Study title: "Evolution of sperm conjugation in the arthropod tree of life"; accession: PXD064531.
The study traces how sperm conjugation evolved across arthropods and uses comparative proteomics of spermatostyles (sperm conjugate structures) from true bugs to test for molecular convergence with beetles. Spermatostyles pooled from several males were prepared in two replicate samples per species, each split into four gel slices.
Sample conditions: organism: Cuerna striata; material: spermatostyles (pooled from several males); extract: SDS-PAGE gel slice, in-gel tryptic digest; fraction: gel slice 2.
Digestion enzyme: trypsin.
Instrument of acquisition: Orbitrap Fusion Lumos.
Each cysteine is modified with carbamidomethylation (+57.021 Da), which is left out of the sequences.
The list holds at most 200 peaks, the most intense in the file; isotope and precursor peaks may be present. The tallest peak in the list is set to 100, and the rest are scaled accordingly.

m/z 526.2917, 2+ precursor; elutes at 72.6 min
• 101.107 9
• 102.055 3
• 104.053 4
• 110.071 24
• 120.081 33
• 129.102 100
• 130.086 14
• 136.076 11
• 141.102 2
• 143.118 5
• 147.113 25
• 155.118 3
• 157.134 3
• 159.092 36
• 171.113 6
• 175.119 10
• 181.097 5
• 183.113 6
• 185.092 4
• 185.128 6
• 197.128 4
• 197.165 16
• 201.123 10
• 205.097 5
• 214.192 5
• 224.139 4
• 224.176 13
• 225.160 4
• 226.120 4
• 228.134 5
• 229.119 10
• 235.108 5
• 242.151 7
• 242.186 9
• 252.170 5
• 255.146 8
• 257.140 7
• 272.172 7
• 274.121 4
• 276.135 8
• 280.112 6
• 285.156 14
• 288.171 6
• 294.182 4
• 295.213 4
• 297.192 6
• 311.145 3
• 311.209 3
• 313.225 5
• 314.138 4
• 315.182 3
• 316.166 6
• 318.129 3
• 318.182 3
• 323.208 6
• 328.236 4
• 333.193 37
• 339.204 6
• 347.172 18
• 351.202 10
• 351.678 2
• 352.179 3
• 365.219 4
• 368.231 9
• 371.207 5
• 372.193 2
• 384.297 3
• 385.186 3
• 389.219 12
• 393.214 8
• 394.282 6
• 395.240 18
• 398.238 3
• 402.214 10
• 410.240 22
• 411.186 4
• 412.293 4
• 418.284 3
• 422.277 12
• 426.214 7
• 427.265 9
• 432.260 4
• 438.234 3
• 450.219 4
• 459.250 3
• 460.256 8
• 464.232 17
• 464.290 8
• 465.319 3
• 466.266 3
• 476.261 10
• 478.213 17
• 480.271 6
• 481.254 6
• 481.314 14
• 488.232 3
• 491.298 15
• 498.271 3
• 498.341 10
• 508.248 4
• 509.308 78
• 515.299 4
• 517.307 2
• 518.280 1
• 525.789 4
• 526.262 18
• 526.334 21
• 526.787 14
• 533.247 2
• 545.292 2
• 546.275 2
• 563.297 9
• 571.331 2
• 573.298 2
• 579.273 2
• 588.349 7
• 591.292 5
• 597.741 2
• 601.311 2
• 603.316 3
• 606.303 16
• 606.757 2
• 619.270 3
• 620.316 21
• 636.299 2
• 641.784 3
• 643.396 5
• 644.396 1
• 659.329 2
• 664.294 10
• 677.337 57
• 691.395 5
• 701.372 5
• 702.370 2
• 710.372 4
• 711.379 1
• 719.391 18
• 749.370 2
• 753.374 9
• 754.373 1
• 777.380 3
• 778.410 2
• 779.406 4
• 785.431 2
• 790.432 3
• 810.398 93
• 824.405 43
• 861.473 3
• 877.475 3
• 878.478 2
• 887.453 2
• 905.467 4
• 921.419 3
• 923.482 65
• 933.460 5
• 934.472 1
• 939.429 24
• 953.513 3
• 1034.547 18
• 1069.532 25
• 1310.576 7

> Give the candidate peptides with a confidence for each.
KLGFAAMWK
Probability: 99%

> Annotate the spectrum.
y1-H2O	129.102
y7	810.398
y8	923.482
y2	333.193
immonium W	159.092
immonium F	120.081
y1	147.113
b7	719.391
internal GFAA	347.172
y3	464.232
y5	606.303
y1-NH3	130.086
b2-H2O	224.176
internal LGFA	389.219
b2	242.186
y6	753.374
a1	101.107
internal GFA	276.135
b6	588.349
y2-NH3	316.166
b7-H2O	701.372
a2	214.192
a7	691.395
b8	905.467
immonium M	104.053
b2-NH3	225.160
internal AAM	274.121
y2-H2O	315.182
a8	877.475
internal LGF	318.182
b5	517.307
a8 isotope	878.478
b7-H2O isotope	702.370
b8-H2O	887.453
y6 isotope	754.373

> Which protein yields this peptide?
Phosphate carrier protein, mitochondrial (g.14642, A0A1B6FKJ6, Cuerna arida), residues 297 to 305.